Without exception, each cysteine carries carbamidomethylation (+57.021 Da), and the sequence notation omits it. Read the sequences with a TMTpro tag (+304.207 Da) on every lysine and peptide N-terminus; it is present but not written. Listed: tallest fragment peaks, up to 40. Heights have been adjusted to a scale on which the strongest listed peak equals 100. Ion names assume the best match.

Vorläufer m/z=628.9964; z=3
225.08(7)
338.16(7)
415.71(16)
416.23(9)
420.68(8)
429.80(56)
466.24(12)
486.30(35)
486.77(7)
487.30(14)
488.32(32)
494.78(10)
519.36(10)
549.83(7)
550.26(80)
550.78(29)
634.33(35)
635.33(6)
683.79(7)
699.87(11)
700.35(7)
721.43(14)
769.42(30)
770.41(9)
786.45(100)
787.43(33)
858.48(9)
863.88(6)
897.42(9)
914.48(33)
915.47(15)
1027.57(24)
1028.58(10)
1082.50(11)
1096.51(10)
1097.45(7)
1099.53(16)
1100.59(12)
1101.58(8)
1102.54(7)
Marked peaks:
487.30  y4
786.45  y7
914.48  y8
1027.57  y9
683.79  y12 2+
494.78  y13 3+
519.36  b2
634.33  b3
721.43  b4
858.48  b5
429.80  b5 2+
486.30  b6 2+
1099.53  b7
550.26  b7 2+
699.87  b10 2+
769.42  y7-NH3
897.42  y8-NH3
635.33  b3 M+1
770.41  y7-NH3 M+1
787.43  y7 M+1
915.47  y8 M+1
1028.58  y9 M+1
1100.59  b7 M+1
Best hit: VDDSHLQPSDQALR
Posterior probability: 0.99
Mods: only the fixed ones
Chemical formula: C73[13C]7H130N22[15N]2O28
Theoretical neutral mass: 1883.9662 Da
Precursor mass error: +0.6 ppm
Matched intensity: 75%
Cleavages seen: 8 of 13
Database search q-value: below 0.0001
Measured neutral mass: 1883.967 Da
Order not shown by the fragments: P8-D10, Q11-R14

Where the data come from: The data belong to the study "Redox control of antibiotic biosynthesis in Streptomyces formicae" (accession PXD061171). In terms of species, the sample is from Streptomyces formicae. Experimental condition: material: whole-cell biomass; medium: SFM agar; time: 5 days growth. Proteins were digested with trypsin. Run on Orbitrap Eclipse, fragmented with CID. Fragment tolerance: 0.5 m/z.